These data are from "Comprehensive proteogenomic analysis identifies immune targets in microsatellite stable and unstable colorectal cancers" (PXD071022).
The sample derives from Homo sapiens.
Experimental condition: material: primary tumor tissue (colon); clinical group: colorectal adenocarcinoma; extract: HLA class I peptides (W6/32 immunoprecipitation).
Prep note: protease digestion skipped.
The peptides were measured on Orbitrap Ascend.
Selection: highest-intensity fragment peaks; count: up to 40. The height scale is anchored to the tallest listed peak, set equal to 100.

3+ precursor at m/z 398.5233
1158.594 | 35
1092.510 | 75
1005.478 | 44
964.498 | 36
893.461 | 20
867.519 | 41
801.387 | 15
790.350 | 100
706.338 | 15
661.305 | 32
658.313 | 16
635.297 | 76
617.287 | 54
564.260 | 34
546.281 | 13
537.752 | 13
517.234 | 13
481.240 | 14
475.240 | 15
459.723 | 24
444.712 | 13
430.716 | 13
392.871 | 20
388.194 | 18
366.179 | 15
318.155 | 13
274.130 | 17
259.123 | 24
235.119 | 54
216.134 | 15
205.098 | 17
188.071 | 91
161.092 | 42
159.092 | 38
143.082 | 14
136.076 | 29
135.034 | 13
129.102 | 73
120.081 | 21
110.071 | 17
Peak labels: y6 790.350; y9 1092.510; y8 1005.478; a2 161.092; imm W 159.092; y5 661.305; b8 2+ 459.723; y1 205.098; y9-H2O 2+ 537.752; y4 546.281
Matches:
  TSSKEDRNAW | 99%
Molecular formula: C49H76N16O19
Monoisotopic mass: 1192.5473 Da
Error: +0.7 ppm
Matched intensity: 32%
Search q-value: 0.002
Source protein: Rho guanine nucleotide exchange factor 18 (ARHGEF18, Q6ZSZ5)
Position in protein: 768-777
Neutral mass: 1192.548 Da
Residues whose order the peaks leave open: S3-K4, R7-N8